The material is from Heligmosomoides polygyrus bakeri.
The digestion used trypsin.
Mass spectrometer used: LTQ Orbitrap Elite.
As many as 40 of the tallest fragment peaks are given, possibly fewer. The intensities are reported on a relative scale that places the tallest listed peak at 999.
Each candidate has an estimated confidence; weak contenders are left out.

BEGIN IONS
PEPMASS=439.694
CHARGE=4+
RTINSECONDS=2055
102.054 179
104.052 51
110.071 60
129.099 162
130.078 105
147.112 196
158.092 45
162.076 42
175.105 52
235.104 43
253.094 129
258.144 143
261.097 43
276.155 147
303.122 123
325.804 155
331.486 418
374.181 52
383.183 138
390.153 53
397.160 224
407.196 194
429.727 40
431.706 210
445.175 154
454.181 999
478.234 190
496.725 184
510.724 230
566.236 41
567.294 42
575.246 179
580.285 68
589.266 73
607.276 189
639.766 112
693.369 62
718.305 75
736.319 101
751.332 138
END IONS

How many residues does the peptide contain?
A total of 14 residues.

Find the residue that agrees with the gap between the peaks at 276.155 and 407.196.
Gap of 131.041 observed, consistent with residue mass 131.040 for methionine (M).

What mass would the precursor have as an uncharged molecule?
1754.747 Da. Working: subtract the proton mass 1.00728 from the m/z, then multiply by 4.

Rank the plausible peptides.
DHHHEHNIEEAMEK
Estimated confidence: confident

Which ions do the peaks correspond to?
Imm-E 102.05
Imm-M 104.05
Imm-H 110.07
y1 147.11
b2 253.09
y2-18 258.14
y2 276.16
b7^3 303.12
b3 390.15
b6^2 397.16
y3 407.20
b7-18^2 445.18
b7^2 454.18
y4 478.23
b8^2 510.72
b9-18^2 566.24
b9^2 575.25
y5-18 589.27
y5 607.28
b10^2 639.77
y6-18 718.31
y6 736.32

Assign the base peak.
m/z 454.181 corresponds to b7^2, i.e. the first 7 residues (DHHHEHN), charge 2+.

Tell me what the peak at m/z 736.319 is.
m/z 736.319 is labelled y6, which refers to the last 6 residues (EEAMEK), charge 1+.

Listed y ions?
y1, y2, y3, y4, y5 and y6.

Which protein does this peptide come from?
F-BAR domain-containing protein (HPBE_LOCUS9834, A0A3P7ZEG5), residues 1475 to 1488.